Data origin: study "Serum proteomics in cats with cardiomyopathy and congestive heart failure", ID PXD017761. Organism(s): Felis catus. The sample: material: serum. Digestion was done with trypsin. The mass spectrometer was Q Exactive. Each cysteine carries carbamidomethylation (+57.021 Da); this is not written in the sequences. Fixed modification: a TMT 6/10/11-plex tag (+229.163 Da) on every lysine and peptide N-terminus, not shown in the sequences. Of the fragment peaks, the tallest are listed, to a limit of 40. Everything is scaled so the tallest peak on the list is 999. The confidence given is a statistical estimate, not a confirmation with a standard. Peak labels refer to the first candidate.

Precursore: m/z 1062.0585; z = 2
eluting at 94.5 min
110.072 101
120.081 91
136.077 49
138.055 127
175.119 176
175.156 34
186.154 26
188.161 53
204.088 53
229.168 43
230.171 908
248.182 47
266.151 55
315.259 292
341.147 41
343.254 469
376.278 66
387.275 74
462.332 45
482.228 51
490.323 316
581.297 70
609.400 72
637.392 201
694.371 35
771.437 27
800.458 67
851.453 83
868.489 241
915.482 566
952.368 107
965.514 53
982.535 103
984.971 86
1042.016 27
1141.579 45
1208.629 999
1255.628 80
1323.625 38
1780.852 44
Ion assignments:
* 120.081 = imm F
* 136.077 = imm Y
* 175.119 = y1
* 230.171 = intact tag
* 266.151 = int(PPA)
* 315.259 = a1
* 341.147 = int(PEN)
* 343.254 = b1
* 387.275 = y3
* 462.332 = a2
* 482.228 = int(PPASE)
* 490.323 = b2
* 581.297 = int(PPASEV)
* 609.400 = a3
* 637.392 = b3
* 771.437 = y7
* 800.458 = b4
* 868.489 = y8
* 915.482 = b5
* 965.514 = y9-NH3
* 982.535 = y9
* 1141.579 = b7
* 1208.629 = y11
* 1255.628 = b8
* 1780.852 = y15
Sequence: IFFYDPENPPASEVIR
Reliability: 99%
Modified residues: only the fixed ones | Formula: C97[13C]4H148N21[15N]O28 | Precursor mass error: +4.1 ppm | Share of listed intensity explained: 85% | Bonds covered: 10 of 15 | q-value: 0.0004 | Protein match: Paraoxonase (PON1, A0ABI7WBS0) | Taxon: Felis catus | Observed mass: 2122.102 Da